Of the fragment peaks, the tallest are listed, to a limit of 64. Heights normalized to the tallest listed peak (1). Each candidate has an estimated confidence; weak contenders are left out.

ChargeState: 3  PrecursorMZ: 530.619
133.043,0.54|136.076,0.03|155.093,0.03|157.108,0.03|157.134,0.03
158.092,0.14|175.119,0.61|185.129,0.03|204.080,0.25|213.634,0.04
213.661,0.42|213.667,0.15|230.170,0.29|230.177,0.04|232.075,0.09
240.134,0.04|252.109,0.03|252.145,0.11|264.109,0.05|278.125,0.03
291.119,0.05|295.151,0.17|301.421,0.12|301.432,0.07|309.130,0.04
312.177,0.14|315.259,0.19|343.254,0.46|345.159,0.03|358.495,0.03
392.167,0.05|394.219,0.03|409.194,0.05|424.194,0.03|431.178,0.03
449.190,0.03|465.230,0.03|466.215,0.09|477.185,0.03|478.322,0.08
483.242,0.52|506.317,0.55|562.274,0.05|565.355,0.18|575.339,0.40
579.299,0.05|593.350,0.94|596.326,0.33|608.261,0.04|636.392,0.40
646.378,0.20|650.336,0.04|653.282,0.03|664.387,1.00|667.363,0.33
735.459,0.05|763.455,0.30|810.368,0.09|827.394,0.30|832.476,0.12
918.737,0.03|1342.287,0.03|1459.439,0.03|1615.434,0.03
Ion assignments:
175.119 y1+ +R
312.177 y2+ +H
483.242 y4+ +GN
596.326 y5+ +L
667.363 y6+ +A
827.394 y7+ +C[+57.0215]
343.254 b1+ +[+229.1629]-L
506.317 b2+ +Y
593.350 b3+ +S
664.387 b4+ +A
763.455 b5+ +V
157.108 y1-H2O+
158.092 y1-NH3+
295.151 y2-NH3+
409.194 y3-NH3+
465.230 y4-H2O+
466.215 y4-NH3+
579.299 y5-NH3+
650.336 y6-NH3+
810.368 y7-NH3+
575.339 b3-H2O+
646.378 b4-H2O+
315.259 a1+
478.322 a2+
565.355 a3+
636.392 a4+
735.459 a5+
157.134 internal-AL-CO
185.129 internal-AL
204.080 internal-C[+57.0215]A-CO
232.075 internal-C[+57.0215]A
252.109 internal-NH
309.130 internal-GNH
345.159 internal-C[+57.0215]AL
133.043 Imm-C(cam)
136.076 Imm-Y
230.170 tag ion
First choice: [+229.1629]-LYSAVC[+57.0215]ALGNHR
ID confidence: almost certain
Molecular formula: C66[13C]4H113N20[15N]O19S
Matched intensity: 84%
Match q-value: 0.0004
Source protein: Ryanodine receptor 2 (Ryr2, E9Q401)
Precursor neutral mass: 1588.835 Da

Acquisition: The sample analysed here came from Mus musculus. Experimental condition: run type: fraction series; material: hippocampus; time: 12 months of age; extract: RIPA-insoluble fraction (8 M urea, 2% SDS); tmt mix: wild type and N40K transgenic; fraction: 29. Peptides were produced with trypsin as the protease. Spectra were acquired by HCD fragmentation; the instrument was Q Exactive HF.